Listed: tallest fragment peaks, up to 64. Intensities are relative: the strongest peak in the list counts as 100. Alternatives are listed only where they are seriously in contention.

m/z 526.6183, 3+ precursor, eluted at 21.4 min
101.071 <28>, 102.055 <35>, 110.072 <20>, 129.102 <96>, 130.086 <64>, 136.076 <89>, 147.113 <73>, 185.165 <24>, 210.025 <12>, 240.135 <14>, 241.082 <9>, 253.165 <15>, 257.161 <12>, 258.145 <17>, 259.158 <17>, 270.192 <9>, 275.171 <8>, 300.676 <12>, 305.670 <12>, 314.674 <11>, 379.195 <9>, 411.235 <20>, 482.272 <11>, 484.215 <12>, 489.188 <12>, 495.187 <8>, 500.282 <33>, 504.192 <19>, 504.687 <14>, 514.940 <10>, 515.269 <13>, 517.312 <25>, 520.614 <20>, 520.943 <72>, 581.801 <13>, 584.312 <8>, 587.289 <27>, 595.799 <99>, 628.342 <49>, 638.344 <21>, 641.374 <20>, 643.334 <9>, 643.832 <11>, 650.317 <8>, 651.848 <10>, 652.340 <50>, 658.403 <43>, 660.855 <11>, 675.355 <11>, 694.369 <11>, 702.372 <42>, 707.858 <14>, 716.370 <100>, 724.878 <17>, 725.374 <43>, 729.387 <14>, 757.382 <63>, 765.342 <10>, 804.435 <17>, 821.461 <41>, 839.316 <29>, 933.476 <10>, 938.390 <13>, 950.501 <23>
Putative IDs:
  LRETQEYNRIQK - 99%
Modifications: none
Calculated monoisotopic mass: 1576.8322 Da
Intensity explained: 73%
Bond coverage: 8 of 11
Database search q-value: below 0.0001
Protein match: Centrosome-associated protein CEP250 (CEP250, Q9BV73)
Position in protein: 1037-1048
Protein's organism: Homo sapiens
Peak labels:
147.11 → y(1)
275.17 → y(2)
658.40 → y(5)
821.46 → y(6)
411.24 → y(6)^2
950.50 → y(7)
270.19 → b(2)
500.28 → b(4)
628.34 → b(5)
314.67 → b(5)^2
757.38 → b(6)
379.20 → b(6)^2
595.80 → b(9)^2
652.34 → b(10)^2
716.37 → b(11)^2
129.10 → y(1)-H2O
130.09 → y(1)-NH3
257.16 → y(2)-H2O
258.15 → y(2)-NH3
641.37 → y(5)-NH3
804.44 → y(6)-NH3
933.48 → y(7)-NH3
581.80 → y(9)-NH3^2
253.17 → b(2)-NH3
482.27 → b(4)-H2O
305.67 → b(5)-H2O^2
587.29 → b(9)-NH3^2
643.33 → b(10)-H2O^2
643.83 → b(10)-NH3^2
707.86 → b(11)-NH3^2
729.39 → a(6)
520.61 → p-H2O^3
520.94 → p-NH3^3
101.07 → immonium Q
102.06 → immonium E
136.08 → immonium Y

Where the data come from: Species sampled: Homo sapiens. Recorded for this sample: material: brain; extract: sarkosyl-insoluble fraction; clinical group: Parkinson's disease; method: label-free LC-MS/MS, Q Exactive Plus. Proteins were proteolysed with trypsin. Fragmentation: HCD.